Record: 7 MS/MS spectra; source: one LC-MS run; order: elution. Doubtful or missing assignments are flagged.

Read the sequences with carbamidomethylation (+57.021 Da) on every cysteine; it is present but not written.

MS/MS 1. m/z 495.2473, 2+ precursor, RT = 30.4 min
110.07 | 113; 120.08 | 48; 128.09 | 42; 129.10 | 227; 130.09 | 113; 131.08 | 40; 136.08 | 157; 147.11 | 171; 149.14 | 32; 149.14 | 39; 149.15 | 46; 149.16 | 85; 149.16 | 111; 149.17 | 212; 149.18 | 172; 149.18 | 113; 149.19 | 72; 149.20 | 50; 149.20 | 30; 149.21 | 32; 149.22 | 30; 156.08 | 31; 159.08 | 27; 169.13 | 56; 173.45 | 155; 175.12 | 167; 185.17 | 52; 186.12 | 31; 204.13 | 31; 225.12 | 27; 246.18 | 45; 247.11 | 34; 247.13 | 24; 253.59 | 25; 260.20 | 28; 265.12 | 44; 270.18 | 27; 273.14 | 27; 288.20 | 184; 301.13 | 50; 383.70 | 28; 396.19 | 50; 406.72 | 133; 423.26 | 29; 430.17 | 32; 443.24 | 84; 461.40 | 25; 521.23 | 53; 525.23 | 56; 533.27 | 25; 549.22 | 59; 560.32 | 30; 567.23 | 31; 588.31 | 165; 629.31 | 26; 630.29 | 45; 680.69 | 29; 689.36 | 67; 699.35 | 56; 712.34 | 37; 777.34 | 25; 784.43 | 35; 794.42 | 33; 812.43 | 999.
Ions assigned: 147.11 y1 +K, 260.20 y2 +L, 423.26 y3 +Y, 560.32 y4 +H, 430.17 b3 +EYH, 567.23 b4 +H, 129.10 y1-H2O, 130.09 y1-NH3, 549.22 b4-H2O, 265.12 a2, 110.07 imm. H, 136.08 imm. Y
Suggested sequence: EYHHYLK 0.95
Chemical formula: C47H64N12O12 | Taxon: Fusobacterium nucleatum

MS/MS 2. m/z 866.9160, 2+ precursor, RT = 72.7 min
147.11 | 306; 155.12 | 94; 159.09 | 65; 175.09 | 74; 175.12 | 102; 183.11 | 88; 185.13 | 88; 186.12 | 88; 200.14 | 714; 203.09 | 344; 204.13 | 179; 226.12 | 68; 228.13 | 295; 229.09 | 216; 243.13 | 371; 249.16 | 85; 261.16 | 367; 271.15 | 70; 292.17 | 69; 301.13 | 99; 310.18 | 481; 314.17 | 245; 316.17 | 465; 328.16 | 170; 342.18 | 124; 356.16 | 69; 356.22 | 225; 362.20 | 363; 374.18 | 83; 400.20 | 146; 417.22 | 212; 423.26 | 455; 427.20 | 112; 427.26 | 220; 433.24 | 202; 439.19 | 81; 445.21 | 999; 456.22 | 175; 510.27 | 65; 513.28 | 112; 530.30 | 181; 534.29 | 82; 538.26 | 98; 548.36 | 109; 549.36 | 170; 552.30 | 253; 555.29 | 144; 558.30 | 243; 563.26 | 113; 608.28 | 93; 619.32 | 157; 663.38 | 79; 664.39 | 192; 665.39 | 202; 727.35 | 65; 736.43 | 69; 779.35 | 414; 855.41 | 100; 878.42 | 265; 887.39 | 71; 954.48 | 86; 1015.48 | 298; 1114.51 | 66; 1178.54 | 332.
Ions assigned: 147.11 y1 +K, 204.13 y2 +G, 261.16 y3 +G, 362.20 y4 +T, 433.24 y5 +A, 619.32 y6 +W, 779.35 y7 +C, 878.42 y8 +V, 1015.48 y9 +H, 1178.54 y10 +Y, 228.13 b2 +NI, 342.18 b3 +N, 456.22 b4 +N, 555.29 b5 +V, 855.41 b7 +YH, 954.48 b8 +V, 1114.51 b9 +C, 186.12 y2-H2O, 439.19 b4-NH3, 538.26 b5-NH3, 200.14 a2, 328.16 int(NNV), 400.20 int(VYH), 159.09 imm. W
Suggested sequence: NINNVYHVCWATGGK 0.99
Chemical formula: C76H113N23O22S | Taxon: Fusobacterium nucleatum

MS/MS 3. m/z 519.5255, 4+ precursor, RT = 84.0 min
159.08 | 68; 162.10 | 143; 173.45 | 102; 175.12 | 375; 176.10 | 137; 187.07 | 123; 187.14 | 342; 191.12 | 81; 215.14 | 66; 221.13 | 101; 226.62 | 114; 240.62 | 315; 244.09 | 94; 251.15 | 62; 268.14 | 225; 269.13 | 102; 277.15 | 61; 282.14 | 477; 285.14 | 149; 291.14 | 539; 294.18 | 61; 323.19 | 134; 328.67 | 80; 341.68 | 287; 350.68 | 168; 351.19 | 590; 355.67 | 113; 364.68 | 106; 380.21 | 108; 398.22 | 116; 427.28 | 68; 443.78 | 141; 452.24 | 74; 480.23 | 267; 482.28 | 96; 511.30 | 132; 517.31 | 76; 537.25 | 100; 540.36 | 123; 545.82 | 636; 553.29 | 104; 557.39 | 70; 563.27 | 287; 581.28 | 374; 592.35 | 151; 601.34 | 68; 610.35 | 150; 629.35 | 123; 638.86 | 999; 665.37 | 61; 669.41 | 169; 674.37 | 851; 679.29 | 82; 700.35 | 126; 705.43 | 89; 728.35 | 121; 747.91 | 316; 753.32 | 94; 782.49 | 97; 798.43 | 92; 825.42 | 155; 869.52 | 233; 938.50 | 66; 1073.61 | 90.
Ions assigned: 175.12 y1 +R, 557.39 y4 +LIR, 443.78 y7++ +SLE, 517.31 y8++ +F, 545.82 y9++ +G, 610.35 y10++ +E, 638.86 y11++ +G, 674.37 y12++ +A, 747.91 y13++ +F, 798.43 y14++ +T, 351.19 b3 +RGH, 176.10 b3++, 480.23 b4 +E, 240.62 b4++, 581.28 b5 +T, 291.14 b5++, 728.35 b6 +F, 364.68 b6++, 427.28 y3-NH3, 540.36 y4-NH3, 669.41 y5-NH3, 782.49 y6-NH3, 869.52 y7-NH3, 1073.61 y9-NH3, 601.34 y10-H2O++, 665.37 y12-H2O++, 563.27 b5-H2O, 282.14 b5-H2O++, 355.67 b6-H2O++, 323.19 a3, 452.24 a4, 553.29 a5, 700.35 a6, 159.08 int(GE-CO), 187.07 int(GE), 244.09 int(GEG)
Suggested sequence: RGHETFAGEGFSLELIRR 0.50; or RGHETFAGEGFSIELIRR 0.50
Leucine and isoleucine cannot be told apart here.

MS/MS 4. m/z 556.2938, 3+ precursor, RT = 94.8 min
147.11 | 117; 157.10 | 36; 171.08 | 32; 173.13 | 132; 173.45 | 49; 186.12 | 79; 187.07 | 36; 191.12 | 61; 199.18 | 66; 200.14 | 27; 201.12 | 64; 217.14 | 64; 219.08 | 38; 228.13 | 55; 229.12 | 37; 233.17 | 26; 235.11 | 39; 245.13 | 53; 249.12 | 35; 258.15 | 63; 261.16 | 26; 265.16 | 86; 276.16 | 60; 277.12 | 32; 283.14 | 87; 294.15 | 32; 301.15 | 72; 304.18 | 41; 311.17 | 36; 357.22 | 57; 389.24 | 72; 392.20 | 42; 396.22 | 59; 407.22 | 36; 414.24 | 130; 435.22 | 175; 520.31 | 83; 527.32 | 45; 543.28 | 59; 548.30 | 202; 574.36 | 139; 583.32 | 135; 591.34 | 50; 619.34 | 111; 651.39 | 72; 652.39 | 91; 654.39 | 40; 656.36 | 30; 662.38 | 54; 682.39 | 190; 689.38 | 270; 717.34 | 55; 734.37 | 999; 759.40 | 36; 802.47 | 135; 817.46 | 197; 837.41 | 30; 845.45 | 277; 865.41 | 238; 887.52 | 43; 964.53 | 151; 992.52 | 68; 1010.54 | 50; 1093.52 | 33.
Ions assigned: 147.11 y1 +K, 276.16 y2 +E, 389.24 y3 +I, 574.36 y5 +GK, 689.38 y6 +D, 802.47 y7 +L, 304.18 b2 +RF, 435.22 b3 +M, 548.30 b4 +I, 619.34 b5 +A, 734.37 b6 +D, 865.41 b7 +M, 1093.52 b9 +LD, 258.15 y2-H2O, 717.34 b6-NH3, 407.22 a3, 520.31 a4, 591.34 a5, 837.41 a7, 186.12 int(GK), 187.07 int(AD), 201.12 int(LD-CO), 229.12 int(LD), 301.15 int(DGK), 392.20 int(FMI), 414.24 int(LDGK)
Suggested sequence: RFMIADMLDGKIEK 0.99
Chemical formula: C73H123N19O21S2 | Taxon: Fusobacterium nucleatum

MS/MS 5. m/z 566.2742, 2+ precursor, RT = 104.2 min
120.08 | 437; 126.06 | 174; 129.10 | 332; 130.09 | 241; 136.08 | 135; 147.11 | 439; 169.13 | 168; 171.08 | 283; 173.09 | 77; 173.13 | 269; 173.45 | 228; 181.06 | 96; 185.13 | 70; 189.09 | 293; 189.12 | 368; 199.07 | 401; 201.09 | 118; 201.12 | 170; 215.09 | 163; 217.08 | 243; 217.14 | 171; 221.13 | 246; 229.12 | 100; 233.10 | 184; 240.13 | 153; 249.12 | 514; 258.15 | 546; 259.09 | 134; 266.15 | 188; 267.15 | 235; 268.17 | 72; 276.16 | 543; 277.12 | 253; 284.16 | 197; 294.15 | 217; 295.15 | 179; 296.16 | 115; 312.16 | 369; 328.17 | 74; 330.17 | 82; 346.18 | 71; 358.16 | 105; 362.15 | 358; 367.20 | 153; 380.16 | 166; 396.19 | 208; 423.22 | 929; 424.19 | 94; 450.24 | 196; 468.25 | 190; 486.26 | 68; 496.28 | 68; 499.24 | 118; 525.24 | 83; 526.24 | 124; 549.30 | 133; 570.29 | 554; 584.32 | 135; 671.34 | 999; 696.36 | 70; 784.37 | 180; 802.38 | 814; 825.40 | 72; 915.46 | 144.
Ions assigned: 147.11 y1 +K, 276.16 y2 +E, 423.22 y3 +F, 570.29 y4 +F, 671.34 y5 +T, 802.38 y6 +M, 915.46 y7 +I, 217.08 b2 +ES, 330.17 b3 +I, 129.10 y1-H2O, 130.09 y1-NH3, 258.15 y2-H2O, 784.37 y6-H2O, 199.07 b2-H2O, 312.16 b3-H2O, 189.09 a2, 173.13 int(SI-CO), 201.12 int(SI), 215.09 int(MT-H2O), 221.13 int(TF-CO), 233.10 int(MT), 249.12 int(TF), 267.15 int(FF-CO), 277.12 int(FE), 295.15 int(FF), 328.17 int(IMT-H2O), 346.18 int(IMT), 362.15 int(MTF-H2O), 380.16 int(MTF), 396.19 int(TFF), 424.19 int(FFE), 525.24 int(TFFE), 120.08 imm. F
Suggested sequence: ESIMTFFEK 0.99
Chemical formula: C52H78N10O16S | Taxon: Fusobacterium nucleatum

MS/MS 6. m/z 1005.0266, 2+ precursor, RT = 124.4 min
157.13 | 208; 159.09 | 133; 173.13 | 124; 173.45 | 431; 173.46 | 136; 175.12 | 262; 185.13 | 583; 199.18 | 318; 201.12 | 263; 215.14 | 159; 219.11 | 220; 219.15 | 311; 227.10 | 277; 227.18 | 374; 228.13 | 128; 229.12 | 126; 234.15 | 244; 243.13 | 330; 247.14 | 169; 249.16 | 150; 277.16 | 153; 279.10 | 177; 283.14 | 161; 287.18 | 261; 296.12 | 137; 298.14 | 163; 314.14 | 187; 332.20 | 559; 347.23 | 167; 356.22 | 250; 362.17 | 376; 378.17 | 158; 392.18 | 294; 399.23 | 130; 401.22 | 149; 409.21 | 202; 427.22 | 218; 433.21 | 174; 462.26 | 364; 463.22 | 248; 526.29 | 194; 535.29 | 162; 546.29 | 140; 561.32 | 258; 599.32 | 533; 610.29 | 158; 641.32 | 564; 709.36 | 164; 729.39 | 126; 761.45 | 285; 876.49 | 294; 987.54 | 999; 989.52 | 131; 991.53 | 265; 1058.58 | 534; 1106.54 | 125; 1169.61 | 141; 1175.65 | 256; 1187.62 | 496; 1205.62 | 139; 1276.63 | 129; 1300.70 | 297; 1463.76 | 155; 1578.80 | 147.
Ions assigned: 234.15 y2 +SK, 347.23 y3 +L, 462.26 y4 +D, 561.32 y5 +V, 761.45 y7 +SL, 987.54 y9 +PE, 1058.58 y10 +A, 1187.62 y11 +E, 1300.70 y12 +I, 1463.76 y13 +Y, 1578.80 y14 +D, 185.13 b2 +IA, 332.20 b3 +F, 546.29 b5 +VD, 709.36 b6 +Y, 1169.61 y11-H2O, 157.13 a2, 296.12 int(PES-H2O), 298.14 int(EAP), 314.14 int(PES), 362.17 int(FVD), 378.17 int(VDY), 392.18 int(DYI), 427.22 int(PESL), 433.21 int(AFVD), 526.29 int(PESLV), 641.32 int(PESLVD)
Suggested sequence: IAFVDYIEAPESLVDLSK 0.99
Chemical formula: C93H145N19O30 | Taxon: Fusobacterium nucleatum

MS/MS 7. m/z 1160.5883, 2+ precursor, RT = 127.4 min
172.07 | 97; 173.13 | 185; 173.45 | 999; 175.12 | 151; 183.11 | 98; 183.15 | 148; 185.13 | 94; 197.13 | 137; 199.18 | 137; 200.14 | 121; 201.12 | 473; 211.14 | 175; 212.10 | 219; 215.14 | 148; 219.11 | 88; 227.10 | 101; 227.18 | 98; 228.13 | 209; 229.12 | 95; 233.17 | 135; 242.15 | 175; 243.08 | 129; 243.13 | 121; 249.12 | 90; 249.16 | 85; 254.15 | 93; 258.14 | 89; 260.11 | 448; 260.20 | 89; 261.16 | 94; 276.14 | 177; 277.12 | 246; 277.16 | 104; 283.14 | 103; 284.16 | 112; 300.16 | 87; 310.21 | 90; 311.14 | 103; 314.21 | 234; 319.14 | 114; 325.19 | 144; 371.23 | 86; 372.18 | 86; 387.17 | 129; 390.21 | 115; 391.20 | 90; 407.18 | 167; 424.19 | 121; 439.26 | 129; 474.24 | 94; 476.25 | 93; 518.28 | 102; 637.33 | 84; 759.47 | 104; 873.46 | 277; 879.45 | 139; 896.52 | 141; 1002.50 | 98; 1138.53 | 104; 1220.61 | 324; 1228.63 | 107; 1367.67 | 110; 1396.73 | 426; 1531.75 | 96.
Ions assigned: 260.20 y2 +LK, 518.28 y4 +EE, 759.47 y6 +KI, 896.52 y7 +H, 1396.73 y11, 260.11 b2 +MQ, 407.18 b3 +F, 371.23 y3-H2O, 243.08 b2-NH3
Suggested sequence: MQFEFQIEELEHKIEELK 0.90
Chemical formula: C105H162N24O33S | Taxon: Fusobacterium nucleatum

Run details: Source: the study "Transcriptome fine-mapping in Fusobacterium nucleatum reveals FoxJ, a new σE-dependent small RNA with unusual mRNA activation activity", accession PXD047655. Sample species: Fusobacterium nucleatum subsp. nucleatum ATCC 23726. Conditions of this sample: strain: ATCC 23726; material: cells; genome: NZ_CP028109.1. Enzyme: trypsin. Run on Orbitrap Fusion, fragmented with HCD.